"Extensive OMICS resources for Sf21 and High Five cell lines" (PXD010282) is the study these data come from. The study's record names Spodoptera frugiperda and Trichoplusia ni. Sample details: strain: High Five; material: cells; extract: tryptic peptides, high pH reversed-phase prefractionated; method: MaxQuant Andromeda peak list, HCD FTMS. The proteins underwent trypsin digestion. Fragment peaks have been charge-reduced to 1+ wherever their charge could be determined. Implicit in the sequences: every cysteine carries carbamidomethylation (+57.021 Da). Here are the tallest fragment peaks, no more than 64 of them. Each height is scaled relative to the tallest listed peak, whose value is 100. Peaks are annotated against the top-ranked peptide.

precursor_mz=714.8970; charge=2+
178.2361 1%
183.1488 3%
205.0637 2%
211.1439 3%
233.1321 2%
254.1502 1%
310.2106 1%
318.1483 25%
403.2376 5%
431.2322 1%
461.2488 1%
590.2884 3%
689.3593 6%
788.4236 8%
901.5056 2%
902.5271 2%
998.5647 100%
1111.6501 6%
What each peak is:
y_4 461.2488
y_5 +E 590.2884
y_6 +V 689.3593
y_7 +V 788.4236
y_8 +I 901.5056
y_9 +P 998.5647
y_10 +I 1111.6501
b_3 +IGM(+15.99) 318.1483
b_4 +I 431.2322
b_3-CH4SO 254.1502
a_4 403.2376
internal IP-CO 183.1488
internal GM(+15.99) 205.0637
internal IP 211.1439
internal PIV 310.2106
Assignment: IGM(+15.99)IPIVVEQTGR
Match probability: 50%
Other contenders: LGM(+15.99)IPIVVEQTGR 50%
The sequence fits with Ile and with Leu.